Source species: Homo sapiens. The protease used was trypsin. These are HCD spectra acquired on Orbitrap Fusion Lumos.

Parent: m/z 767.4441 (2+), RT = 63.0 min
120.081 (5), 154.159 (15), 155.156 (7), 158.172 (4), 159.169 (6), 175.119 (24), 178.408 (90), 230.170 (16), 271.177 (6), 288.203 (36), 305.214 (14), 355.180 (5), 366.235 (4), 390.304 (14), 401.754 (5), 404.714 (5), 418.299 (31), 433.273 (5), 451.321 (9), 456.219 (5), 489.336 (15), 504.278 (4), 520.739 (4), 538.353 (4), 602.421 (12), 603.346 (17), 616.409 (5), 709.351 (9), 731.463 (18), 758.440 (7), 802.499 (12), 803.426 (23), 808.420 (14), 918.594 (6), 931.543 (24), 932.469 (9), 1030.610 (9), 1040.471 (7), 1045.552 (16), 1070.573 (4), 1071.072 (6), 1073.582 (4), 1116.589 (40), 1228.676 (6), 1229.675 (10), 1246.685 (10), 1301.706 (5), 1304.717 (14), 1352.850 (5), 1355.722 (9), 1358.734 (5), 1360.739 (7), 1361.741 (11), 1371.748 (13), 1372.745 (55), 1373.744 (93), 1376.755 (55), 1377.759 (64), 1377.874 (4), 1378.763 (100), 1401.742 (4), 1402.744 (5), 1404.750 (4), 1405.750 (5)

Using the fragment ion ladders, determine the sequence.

Precursor record: m/z 767.4441 | charge 2+ | neutral mass 1532.874 Da.

The y series goes from the C-terminus, and its starting value is water plus a proton (19.018):
y1 175.119: +156.101 = R
y2 288.203: +113.084 = L/I
y4 504.278: +216.075 = a mass that would fit D + T, or E + S
y5 603.346: +99.068 = V
y7 803.426: +200.080 = a mass that would fit A + E
y8 932.469: +129.043 = E
y9 1045.552: +113.083 = L/I
y10 1116.589: +71.037 = A
Remaining mass between the last y ion and MH+: 417.29 = L/I with the terminal +304.21

The b ladder begins at 1.007 (a proton) and is read from the N-terminus:
b1 418.299: +417.292 = L/I with the terminal +304.21
b2 489.336: +71.037 = A
b3 602.421: +113.085 = L/I
b4 731.463: +129.042 = E
b5 802.499: +71.036 = A
b6 931.543: +129.044 = E
b7 1030.610: +99.067 = V
b9 1246.685: +216.075 = a mass that would fit D + T, or E + S
From the final b ion to the full peptide (MH+, water subtracted): 269.19 = a mass that would fit L/I + R

The steps fix (+304.21)-LALEAEV[gap 216.075]LR, where a mass stands for residues that they leave open. L = Leu or Ile.

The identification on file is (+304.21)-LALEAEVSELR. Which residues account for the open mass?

The gap of 216.075 is SE, calculated 216.075.
The peptide's calculated mass is 1532.873 Da.

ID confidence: 99%
Peak labels: y1 (175.119), y2-NH3 (271.177), y2 (288.203), intact tag (305.214), a1 (390.304), b1 (418.299), b2 (489.336), y4 (504.278), b3 (602.421), y5 (603.346), b4 (731.463), prec-H2O++ (758.440), b5 (802.499), y7 (803.426), b6 (931.543), y8 (932.469), b7 (1030.610), y9 (1045.552), y10 (1116.589), b9-H2O (1228.676), b9 (1246.685)